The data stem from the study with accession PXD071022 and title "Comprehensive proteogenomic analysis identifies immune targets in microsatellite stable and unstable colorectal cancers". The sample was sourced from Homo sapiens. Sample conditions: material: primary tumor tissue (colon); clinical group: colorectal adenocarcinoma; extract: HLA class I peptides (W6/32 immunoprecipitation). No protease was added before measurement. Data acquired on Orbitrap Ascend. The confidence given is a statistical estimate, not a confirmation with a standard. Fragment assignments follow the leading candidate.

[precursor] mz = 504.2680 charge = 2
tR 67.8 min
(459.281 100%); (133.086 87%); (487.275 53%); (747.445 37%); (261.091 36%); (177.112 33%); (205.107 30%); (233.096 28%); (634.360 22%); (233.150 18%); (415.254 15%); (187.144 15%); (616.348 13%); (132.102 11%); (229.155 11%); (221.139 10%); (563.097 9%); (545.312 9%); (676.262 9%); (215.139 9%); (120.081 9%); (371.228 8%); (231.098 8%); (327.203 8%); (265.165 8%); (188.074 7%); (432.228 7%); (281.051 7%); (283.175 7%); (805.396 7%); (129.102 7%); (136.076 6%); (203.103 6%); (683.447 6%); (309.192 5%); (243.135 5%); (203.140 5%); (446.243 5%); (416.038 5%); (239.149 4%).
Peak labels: 132.10 -> y1+ +L | 203.14 -> y2+ +A | 634.36 -> y6+ | 747.45 -> y7+ +I | 261.09 -> b2+ +ME | 805.40 -> b7+ | 683.45 -> y7-CH4SO+ | 233.10 -> a2+ | 432.23 -> internal-GM(ox)KV | 446.24 -> internal-IGM(ox)K
Sequence: MEIGM(ox)KVAL
Probability: 99%
Close rivals: none close
Elemental formula: C43H78N10O13S2
Monoisotopic mass: 1006.5191 Da
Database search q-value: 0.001
Source protein: Scaffold protein ILK (ILK, Q13418)
Organism: Homo sapiens
Neutral mass: 1006.521 Da